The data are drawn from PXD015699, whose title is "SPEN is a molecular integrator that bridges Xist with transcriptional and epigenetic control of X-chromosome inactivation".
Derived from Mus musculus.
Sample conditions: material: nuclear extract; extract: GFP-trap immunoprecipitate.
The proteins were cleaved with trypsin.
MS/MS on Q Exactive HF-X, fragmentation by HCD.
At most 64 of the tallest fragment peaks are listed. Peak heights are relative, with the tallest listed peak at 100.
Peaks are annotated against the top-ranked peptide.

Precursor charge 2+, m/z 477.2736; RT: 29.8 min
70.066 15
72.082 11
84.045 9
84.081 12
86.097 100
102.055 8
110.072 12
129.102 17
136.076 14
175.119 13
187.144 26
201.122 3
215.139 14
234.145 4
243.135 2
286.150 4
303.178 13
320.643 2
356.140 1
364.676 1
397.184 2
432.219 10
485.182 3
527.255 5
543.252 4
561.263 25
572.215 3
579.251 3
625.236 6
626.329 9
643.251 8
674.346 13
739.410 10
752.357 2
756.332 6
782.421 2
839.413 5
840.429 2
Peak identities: 527.255 y4+, 626.329 y5+, 739.410 y6+, 215.139 b2+, 187.144 a2+, 72.082 Imm-V, 86.097 Imm-L/I
Candidate sequences: {"TLLVNNNR[Label:13C(6)15N(4)]": "55%"}